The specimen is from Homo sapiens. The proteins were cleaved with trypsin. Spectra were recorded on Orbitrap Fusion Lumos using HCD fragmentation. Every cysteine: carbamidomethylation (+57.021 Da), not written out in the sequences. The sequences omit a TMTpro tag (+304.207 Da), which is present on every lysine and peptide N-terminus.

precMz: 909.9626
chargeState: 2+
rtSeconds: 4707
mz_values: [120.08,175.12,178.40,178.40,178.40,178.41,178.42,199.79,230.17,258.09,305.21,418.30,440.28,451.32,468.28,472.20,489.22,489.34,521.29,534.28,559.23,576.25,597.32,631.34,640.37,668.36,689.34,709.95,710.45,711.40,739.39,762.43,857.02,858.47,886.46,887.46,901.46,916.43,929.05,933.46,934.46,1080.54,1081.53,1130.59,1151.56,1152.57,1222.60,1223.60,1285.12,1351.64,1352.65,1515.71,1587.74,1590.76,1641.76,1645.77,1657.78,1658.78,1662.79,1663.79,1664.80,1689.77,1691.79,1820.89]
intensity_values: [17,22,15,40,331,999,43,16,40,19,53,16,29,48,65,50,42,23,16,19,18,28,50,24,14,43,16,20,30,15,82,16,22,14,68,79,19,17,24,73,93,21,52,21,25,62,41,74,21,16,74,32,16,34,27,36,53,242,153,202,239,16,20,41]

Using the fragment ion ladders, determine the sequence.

The precursor has m/z 909.9626 and charge 2+, which gives a neutral mass of 1817.911 Da.

y ladder, read from the C-terminal end, beginning with water plus a proton (19.018):
y1 175.12: +156.10 = R
y? 489.22: +314.10 = a gap (residues unknown)
y? 576.25: +87.03 = S
y? 689.34: +113.09 = L/I
y? 933.46: +244.12 = a gap that could be F + P, or L/I + M
y? 1080.54: +147.08 = F
y? 1151.56: +71.02 = A
y? 1222.60: +71.04 = A
y? 1351.64: +129.04 = E
The last y ion falls 467.28 short of MH+, which corresponds to Y with the terminal +304.21

With a proton (1.007) as the starting point, the b ladder from the N-terminus reads:
b1 468.28: +467.27 = Y with the terminal +304.21
b2 597.32: +129.04 = E
b3 668.36: +71.04 = A
b4 739.39: +71.03 = A
b5 886.46: +147.07 = F
b7 1130.59: +244.13 = a gap that could be F + P, or L/I + M

These steps get as far as YEAAF(244.13 Da)LS(314.10 Da)R, leaving the gaps open. Any L could be I.

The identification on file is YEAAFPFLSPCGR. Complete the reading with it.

PF accounts for the 244.13 gap (calc. 244.121).
PC(+57.02)G accounts for the 314.10 gap (calc. 314.105).
Peptide mass: 1817.910 Da (calculated).

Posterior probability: 99%
Peak labels:
120.08 F immonium
175.12 y1
305.21 tag ion
440.28 a1
468.28 b1
472.20 y4-NH3
489.22 y4
559.23 y5-NH3
576.25 y5
597.32 b2
640.37 a3
668.36 b3
689.34 y6
711.40 a4
739.39 b4
858.47 a5
886.46 b5
916.43 y8-NH3
933.46 y8
1080.54 y9
1130.59 b7
1151.56 y10
1222.60 y11
1351.64 y12